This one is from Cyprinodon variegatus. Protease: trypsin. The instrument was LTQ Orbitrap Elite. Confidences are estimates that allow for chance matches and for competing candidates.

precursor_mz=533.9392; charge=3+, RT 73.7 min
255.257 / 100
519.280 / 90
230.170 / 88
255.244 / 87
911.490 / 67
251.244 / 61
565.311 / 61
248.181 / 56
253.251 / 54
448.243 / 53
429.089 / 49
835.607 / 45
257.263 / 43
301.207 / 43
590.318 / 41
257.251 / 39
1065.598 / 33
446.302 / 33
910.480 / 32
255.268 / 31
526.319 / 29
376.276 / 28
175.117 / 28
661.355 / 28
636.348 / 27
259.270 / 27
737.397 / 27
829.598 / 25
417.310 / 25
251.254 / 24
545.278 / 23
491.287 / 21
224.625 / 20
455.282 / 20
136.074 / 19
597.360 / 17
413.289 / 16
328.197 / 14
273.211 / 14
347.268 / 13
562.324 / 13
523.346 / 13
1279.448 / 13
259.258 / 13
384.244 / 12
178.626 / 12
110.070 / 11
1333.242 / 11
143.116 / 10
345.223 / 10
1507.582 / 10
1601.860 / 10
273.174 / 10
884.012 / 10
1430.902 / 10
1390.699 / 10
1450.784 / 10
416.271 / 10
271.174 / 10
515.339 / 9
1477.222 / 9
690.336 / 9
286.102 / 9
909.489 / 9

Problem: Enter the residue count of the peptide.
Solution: Length: 14 residues.

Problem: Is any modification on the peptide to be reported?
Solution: Yes, the peptide has a TMT 6/10/11-plex tag on the N-terminus and oxidation on M2.

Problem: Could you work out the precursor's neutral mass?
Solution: Using (m/z − 1.00728) × 3, the mass is 1598.796 Da.

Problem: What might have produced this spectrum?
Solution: (tmt)-AM(ox)AAASDTAGYGIR [high]

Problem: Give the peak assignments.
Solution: 519.280 is b(3); 230.170 is cleaved tag; 565.311 is y(5); 448.243 is b(2); 301.207 is b(1); 590.318 is b(4); 526.319 is b(4)-CH4SO; 175.117 is y(1); 661.355 is b(5); 636.348 is y(6); 737.397 is y(7); 491.287 is a(3); 455.282 is b(3)-CH4SO; 136.074 is imm(Y); 597.360 is b(5)-CH4SO; 328.197 is y(3)-NH3; 273.211 is a(1); 562.324 is a(4); 384.244 is b(2)-CH4SO; 345.223 is y(3); 271.174 is y(2)-NH3

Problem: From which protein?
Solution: 15-hydroxyprostaglandin dehydrogenase [NAD(+)] (A0A3Q2EKM4), residues 164 to 177.

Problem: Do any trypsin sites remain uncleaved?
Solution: Zero missed sites.

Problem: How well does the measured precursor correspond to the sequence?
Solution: Against the calculated m/z of 533.9381, the error is +2.0 ppm.

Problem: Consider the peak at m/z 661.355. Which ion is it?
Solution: The signal at m/z 661.355 corresponds to b(5), namely the first 5 residues (AMAAA), charge 1+.